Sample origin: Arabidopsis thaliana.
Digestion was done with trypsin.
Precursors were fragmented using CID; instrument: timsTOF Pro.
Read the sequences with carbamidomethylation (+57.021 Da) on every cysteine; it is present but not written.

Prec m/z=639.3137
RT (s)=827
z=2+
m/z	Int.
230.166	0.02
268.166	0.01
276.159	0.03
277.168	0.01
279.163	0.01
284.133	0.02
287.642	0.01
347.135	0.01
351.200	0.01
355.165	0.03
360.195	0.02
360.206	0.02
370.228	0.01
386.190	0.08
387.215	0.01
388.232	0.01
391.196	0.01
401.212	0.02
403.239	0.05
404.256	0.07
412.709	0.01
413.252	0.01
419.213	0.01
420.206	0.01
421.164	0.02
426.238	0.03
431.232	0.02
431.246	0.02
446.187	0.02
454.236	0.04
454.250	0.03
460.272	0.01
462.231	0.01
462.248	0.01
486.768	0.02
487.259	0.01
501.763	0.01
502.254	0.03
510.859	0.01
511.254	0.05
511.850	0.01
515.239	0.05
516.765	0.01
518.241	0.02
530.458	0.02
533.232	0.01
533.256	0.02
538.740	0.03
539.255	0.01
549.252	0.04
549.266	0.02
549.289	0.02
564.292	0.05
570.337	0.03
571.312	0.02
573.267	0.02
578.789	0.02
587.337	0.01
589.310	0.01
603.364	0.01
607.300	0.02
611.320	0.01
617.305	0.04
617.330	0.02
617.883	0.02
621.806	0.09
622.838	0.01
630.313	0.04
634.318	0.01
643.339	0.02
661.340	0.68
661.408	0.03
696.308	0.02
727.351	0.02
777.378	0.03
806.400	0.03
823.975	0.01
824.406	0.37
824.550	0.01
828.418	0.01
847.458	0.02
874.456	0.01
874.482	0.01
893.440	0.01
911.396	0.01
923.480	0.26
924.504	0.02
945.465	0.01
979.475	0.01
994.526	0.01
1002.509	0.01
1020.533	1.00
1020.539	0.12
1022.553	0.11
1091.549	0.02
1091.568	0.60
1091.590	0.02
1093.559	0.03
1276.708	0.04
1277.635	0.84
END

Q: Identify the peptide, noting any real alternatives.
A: GEAPVYPCKEK (99%)

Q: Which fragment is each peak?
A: {"y2": 276.159, "y3": 404.256, "y4": 564.292, "y5": 661.340, "y6": 824.406, "y6^2": 412.709, "y7": 923.480, "y7^2": 462.248, "y8": 1020.533, "y9": 1091.568, "b4": 355.165, "b5": 454.236, "b6": 617.305, "y5-H2O": 643.339, "y6-H2O": 806.400, "y8-H2O": 1002.509, "y8-H2O^2": 501.763, "y8-NH3^2": 502.254, "a5": 426.238, "a6": 589.310, "parent-H2O^2": 630.313, "parent": 1277.635, "internal PVY": 360.195, "internal PCK": 386.190, "internal APVY": 431.232, "internal PCKE": 515.239}

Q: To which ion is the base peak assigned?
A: The signal at m/z 1020.533 corresponds to y8, namely the last 8 residues (PVYPCKEK), charge 1+.

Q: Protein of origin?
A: Defensin-like protein 204 (At3g05727, Q56XB0), residues 36 to 46 (not unique: other genes encoding it, 1).